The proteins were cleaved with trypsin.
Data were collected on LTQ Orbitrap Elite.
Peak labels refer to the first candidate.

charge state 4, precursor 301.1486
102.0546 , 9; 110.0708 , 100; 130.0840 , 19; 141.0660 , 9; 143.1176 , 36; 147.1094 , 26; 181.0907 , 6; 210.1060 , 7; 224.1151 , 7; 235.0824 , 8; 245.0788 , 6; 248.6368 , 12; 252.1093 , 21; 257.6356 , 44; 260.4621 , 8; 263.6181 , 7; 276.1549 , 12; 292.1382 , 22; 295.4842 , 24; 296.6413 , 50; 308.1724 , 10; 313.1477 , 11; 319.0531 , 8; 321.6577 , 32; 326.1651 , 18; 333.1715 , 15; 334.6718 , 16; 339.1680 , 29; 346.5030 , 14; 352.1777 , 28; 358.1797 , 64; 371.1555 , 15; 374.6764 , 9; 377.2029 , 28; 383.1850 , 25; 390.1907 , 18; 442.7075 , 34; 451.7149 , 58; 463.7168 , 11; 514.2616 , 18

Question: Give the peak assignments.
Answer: {"y2": 276.1549, "y3": 377.2029, "y4": 514.2616, "y4++": 257.6356, "y5++": 326.1651, "y6++": 383.1850, "y7++": 451.7149, "y9+++": 358.1797, "b8++": 463.7168, "y1-NH3": 130.0840, "y6-NH3++": 374.6764, "y7-H2O++": 442.7075, "b4-H2O++": 210.1060, "a1": 102.0546, "parent-H2O++++": 296.6413, "internal-HN-CO": 224.1151, "internal-HN": 252.1093, "internal-GLH": 308.1724, "H immonium": 110.0708}

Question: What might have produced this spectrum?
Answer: EGLHNHHTEK [firm, 99%]

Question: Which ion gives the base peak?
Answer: You are looking at H immonium at m/z 110.0708, which corresponds to the immonium ion of histidine.

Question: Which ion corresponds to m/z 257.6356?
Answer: At m/z 257.6356: y4++, corresponding to the last 4 residues (HTEK), charge 2+.

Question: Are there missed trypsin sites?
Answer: Zero missed sites.

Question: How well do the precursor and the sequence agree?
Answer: m/z (calc) = 301.1482; error = +1.4 ppm.